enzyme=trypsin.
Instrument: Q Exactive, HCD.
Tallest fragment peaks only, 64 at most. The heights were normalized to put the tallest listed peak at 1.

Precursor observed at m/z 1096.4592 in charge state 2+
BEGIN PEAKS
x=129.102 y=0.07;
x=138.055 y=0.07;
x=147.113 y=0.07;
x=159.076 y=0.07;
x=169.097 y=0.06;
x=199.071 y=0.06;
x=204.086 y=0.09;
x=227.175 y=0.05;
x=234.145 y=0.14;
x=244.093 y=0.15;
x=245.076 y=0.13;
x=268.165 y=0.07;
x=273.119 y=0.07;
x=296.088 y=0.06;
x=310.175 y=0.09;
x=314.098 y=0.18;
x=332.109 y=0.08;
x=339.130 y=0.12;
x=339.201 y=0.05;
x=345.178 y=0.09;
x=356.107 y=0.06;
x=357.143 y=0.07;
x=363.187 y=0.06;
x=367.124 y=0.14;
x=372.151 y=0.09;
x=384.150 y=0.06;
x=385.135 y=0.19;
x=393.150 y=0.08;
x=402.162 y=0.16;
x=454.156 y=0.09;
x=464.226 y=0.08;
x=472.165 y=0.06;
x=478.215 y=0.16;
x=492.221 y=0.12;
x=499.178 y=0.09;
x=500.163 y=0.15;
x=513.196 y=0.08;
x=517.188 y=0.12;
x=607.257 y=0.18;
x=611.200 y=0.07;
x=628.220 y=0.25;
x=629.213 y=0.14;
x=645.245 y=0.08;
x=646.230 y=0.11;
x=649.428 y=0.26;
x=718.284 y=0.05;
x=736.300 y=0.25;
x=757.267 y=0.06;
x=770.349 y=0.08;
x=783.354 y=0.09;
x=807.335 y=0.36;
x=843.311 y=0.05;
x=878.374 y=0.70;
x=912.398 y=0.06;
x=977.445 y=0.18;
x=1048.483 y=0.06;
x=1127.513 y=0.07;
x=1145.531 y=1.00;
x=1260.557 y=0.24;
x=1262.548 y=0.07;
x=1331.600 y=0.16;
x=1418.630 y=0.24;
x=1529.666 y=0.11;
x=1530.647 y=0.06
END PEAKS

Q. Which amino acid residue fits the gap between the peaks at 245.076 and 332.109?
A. A difference of 87.033 is observed; it matches serine (S), residue mass 87.032.

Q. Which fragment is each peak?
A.
ion	m/z
y1 +K	147.113
y2 +S	234.145
y3 +E	363.187
y4 +D	478.215
y5 +E	607.257
y6 +E	736.300
y7 +A	807.335
y8 +A	878.374
y9 +V	977.445
y10 +A	1048.483
y11 +P	1145.531
y12 +D	1260.557
y13 +A	1331.600
y14 +S	1418.630
b2 +ED	245.076
b3 +S	332.109
b5 +AN	517.188
b6 +E	646.230
y1-18	129.102
y3-18	345.178
y6-18	718.284
y11-18	1127.513
y15-17	1529.666
b3-18	314.098
b4-18	385.135
b5-18	499.178
b5-17	500.163
b6-18	628.220
b7-17	757.267
b8-18	843.311
int. SA	159.076
int. PA	169.097
int. NE	244.093
int. PAV	268.165
int. SAN	273.119
int. PAVA	339.201
int. NEQ	372.151
int. SANE	402.162

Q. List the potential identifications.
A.
1. EDSANEQSADPAVAAEEDESK - 99%